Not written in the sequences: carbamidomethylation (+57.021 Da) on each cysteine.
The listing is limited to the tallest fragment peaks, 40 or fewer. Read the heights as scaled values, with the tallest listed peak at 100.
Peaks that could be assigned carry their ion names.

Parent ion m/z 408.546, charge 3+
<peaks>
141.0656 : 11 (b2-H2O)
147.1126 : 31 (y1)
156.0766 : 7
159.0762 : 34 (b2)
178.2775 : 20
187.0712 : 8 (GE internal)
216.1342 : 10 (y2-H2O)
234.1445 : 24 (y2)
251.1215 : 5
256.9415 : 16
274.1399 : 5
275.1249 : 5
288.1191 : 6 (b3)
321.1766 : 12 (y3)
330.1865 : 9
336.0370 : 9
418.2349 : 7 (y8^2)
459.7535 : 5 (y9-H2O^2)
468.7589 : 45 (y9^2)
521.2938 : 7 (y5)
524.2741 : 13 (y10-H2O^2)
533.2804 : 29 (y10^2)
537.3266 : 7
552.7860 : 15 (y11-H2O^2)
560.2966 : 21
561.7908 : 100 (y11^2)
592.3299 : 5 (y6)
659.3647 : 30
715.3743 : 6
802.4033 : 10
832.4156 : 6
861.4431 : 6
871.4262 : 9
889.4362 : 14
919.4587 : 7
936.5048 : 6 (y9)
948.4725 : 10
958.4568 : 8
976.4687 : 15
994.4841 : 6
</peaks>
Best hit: TGETSRALSSSK
Confidence in the match: 0.99
Formula: C48H86N16O21
Matched intensity: 62%
Protein match: Activated RNA polymerase II transcriptional coactivator p15 (SUB1, P53999)
Position in protein: 42-53
Taxon: Homo sapiens

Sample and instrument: The study's record names Homo sapiens and Mus musculus. Sample conditions: genotype: JMJD5 wild type. The proteins were cleaved with trypsin. Fragmentation was carried out by HCD, with Orbitrap Fusion Lumos as the instrument.